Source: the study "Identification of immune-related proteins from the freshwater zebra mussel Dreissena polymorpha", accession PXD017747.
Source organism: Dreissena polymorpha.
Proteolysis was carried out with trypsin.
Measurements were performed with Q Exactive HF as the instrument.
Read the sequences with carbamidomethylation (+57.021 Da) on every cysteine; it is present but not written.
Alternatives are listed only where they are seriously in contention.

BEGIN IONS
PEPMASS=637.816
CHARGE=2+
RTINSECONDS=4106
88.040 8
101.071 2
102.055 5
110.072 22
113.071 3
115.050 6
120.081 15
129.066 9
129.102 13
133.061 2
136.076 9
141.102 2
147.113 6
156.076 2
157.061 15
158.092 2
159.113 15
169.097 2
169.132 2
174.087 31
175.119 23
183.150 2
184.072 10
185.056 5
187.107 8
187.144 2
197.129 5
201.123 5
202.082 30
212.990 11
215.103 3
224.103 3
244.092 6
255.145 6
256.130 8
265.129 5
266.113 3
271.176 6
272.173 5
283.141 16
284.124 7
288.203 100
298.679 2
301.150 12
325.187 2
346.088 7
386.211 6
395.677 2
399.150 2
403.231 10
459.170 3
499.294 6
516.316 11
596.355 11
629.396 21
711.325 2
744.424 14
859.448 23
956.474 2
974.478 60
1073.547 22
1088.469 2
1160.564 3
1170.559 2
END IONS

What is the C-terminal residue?
Arginine, R.

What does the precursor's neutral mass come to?
Multiplying (m/z − 1.00728) by 2 gives a neutral mass of 1273.617 Da.

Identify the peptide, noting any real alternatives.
{"NSVDDDILDIR": "99%"}

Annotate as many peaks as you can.
88.040 D immonium, 158.092 y_1-NH3, 159.113 int(SV-CO), 169.097 int(SV-H2O), 174.087 a_2, 175.119 y_1, 184.072 b_2-H2O, 185.056 b_2-NH3, 187.107 int(SV), 202.082 b_2, 215.103 int(VD), 271.176 y_2-NH3, 283.141 b_3-H2O, 284.124 b_3-NH3, 288.203 y_2, 301.150 b_3, 346.088 int(DDD), 399.150 b_4-NH3, 403.231 y_3, 459.170 int(DDDI), 516.316 y_4, 629.396 y_5, 744.424 y_6, 859.448 y_7, 956.474 y_8-H2O, 974.478 y_8, 1073.547 y_9

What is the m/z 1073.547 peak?
The ion y_9 accounts for m/z 1073.547: the last 9 residues (VDDDILDIR), charge 1+.

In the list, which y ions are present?
y1, y2, y3, y4, y5, y6, y7, y8 and y9.

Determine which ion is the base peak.
The peak at m/z 288.203 is the ion y_2, which here means the last 2 residues (IR), charge 1+.